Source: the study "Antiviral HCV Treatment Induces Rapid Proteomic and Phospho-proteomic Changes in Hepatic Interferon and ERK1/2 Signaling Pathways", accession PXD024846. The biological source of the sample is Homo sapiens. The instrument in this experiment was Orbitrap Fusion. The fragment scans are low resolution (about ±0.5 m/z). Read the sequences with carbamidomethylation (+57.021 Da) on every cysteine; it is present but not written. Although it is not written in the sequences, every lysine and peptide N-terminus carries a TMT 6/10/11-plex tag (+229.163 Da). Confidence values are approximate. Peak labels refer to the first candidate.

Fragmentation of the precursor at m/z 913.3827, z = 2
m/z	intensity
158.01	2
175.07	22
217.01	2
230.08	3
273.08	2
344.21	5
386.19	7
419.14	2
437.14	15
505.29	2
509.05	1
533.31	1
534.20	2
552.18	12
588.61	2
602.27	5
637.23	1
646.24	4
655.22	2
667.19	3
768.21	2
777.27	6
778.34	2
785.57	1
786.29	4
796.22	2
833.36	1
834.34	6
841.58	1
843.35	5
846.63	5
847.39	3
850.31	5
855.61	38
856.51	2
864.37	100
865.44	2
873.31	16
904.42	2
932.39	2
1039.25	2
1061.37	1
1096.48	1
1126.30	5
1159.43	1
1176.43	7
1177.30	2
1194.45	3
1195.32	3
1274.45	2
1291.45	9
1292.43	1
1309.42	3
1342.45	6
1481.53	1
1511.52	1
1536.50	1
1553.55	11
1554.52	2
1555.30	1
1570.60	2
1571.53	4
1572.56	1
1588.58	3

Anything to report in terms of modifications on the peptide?
Yes, specifically phosphorylation on S3.

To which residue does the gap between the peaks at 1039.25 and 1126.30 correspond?
Difference 87.05, in line with serine (S) (residue mass 87.03).

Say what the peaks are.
{"y1 +R": 175.07, "y3 +FD": 437.14, "y4 +D": 552.18, "y5 +D": 667.19, "y9": 1039.25, "y10 +S": 1126.30, "b1 +R": 386.19, "b2 +F": 533.31, "b8": 1159.43, "b9 +D": 1274.45, "y2-NH3": 273.08, "y11-H3PO4": 1195.32, "y12-H3PO4": 1342.45, "b3-H3PO4": 602.27, "b7-H3PO4": 932.39, "b8-H3PO4": 1061.37, "b9-H3PO4": 1176.43, "b10-H3PO4": 1291.45, "b10-H3PO4++": 646.24, "b12-H3PO4": 1553.55, "b12-H3PO4++": 777.27, "a2": 505.29, "a6": 873.31, "parent-H3PO4++": 864.37, "parent-H2O++": 904.42, "b9-H3PO4 iso1": 1177.30, "b10-H3PO4 iso1": 1292.43, "b12-H3PO4 iso1": 1554.52}

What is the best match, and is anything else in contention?
- RFS(+79.97)SGGEEDDFDR | 0.95
- RFSS(+79.97)GGEEDDFDR | 0.05
Positional isomers that this scan does not fully resolve.

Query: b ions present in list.
b1, b2, b8 and b9.

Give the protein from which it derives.
Actin-binding LIM protein 3 (ABLIM3, O94929), residues 501 to 513.

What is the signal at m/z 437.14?
Assignment for m/z 437.14: y3, i.e. the last 3 residues (FDR), charge 1+.

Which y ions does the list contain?
y1, y3, y4, y5, y9 and y10.